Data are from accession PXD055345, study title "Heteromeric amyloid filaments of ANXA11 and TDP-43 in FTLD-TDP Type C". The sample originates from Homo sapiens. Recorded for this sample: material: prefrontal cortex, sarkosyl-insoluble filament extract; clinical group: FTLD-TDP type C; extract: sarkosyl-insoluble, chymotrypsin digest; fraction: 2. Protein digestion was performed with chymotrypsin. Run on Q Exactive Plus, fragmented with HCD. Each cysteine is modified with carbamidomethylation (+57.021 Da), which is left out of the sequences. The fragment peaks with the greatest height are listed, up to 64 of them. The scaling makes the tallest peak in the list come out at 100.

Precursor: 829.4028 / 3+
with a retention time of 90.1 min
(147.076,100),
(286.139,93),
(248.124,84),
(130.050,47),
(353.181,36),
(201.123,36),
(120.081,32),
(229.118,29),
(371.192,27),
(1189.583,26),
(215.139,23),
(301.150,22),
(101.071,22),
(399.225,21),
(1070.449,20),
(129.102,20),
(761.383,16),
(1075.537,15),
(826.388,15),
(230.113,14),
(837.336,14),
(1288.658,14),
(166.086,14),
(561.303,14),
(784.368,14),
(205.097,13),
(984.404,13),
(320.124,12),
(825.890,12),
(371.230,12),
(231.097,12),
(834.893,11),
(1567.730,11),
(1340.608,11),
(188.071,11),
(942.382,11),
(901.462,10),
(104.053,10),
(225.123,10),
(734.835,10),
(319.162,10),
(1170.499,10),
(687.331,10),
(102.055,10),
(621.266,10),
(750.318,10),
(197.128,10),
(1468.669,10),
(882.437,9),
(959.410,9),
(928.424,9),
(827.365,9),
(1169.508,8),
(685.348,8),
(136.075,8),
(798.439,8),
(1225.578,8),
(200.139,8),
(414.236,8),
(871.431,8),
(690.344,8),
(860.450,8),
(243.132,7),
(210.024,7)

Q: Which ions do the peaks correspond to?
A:
147.076 y1 +Q
248.124 y2 +T
319.162 y3 +A
229.118 b2 +DL
286.139 b3 +G
399.225 b4 +L
1225.578 b11
1340.608 b12 +D
1468.669 b13 +Q
734.835 b13 2+
1567.730 b14 +V
784.368 b14 2+
834.893 b15 2+ +T
130.050 y1-NH3
230.113 y2-H2O
231.097 y2-NH3
301.150 y3-H2O
414.236 y4-H2O
687.331 y7-H2O
901.462 y9-H2O
825.890 b15-H2O 2+
826.388 b15-NH3 2+
882.437 b16-H2O 2+
201.123 a2
371.230 a4
197.128 internal-TI-H2O
215.139 internal-TI
101.071 Imm-Q

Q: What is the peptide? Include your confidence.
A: {"DLGLPNRDQTDDQVTIDSALATQ": "very strong, 99%"}

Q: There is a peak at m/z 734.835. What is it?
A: m/z 734.835 is labelled b13 2+, which refers to the first 13 residues (DLGLPNRDQTDDQ), charge 2+.